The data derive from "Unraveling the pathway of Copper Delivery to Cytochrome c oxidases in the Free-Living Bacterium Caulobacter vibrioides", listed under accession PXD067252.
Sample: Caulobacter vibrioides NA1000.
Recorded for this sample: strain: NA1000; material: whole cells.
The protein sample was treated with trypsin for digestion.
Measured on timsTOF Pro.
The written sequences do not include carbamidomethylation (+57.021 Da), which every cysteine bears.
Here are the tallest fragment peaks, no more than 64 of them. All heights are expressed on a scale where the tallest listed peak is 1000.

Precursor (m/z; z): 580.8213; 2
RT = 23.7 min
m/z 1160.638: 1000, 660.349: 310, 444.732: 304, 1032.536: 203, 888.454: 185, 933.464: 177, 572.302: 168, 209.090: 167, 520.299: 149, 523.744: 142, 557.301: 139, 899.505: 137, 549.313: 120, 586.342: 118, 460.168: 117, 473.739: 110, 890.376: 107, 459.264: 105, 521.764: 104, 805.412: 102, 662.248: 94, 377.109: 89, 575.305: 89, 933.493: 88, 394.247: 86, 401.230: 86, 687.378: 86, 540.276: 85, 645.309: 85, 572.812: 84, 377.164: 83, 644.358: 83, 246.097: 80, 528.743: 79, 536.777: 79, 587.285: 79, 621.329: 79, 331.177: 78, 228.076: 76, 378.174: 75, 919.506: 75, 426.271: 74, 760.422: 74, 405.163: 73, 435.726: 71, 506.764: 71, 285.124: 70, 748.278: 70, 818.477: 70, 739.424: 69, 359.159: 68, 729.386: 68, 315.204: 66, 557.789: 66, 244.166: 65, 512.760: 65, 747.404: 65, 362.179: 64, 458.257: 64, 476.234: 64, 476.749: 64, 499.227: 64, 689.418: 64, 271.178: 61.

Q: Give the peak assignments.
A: 359.159 = y3-H2O; 377.164 = y3; 476.234 = y4; 557.301 = y5-H2O; 572.302 = precursor-NH3(2+); 575.305 = y5; 586.342 = b6; 805.412 = y7; 899.505 = b9; 933.464 = y9; 1032.536 = y10; 1160.638 = precursor

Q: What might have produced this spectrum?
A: KVGAMVVVDDK
Conf.: confident

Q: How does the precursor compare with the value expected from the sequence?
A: The calculated m/z comes out at 580.8208, for an error of +0.8 ppm.

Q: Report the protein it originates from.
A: CBS domain containing protein (CCNA_02709, A0A0H3CBA0), residues 34 to 44.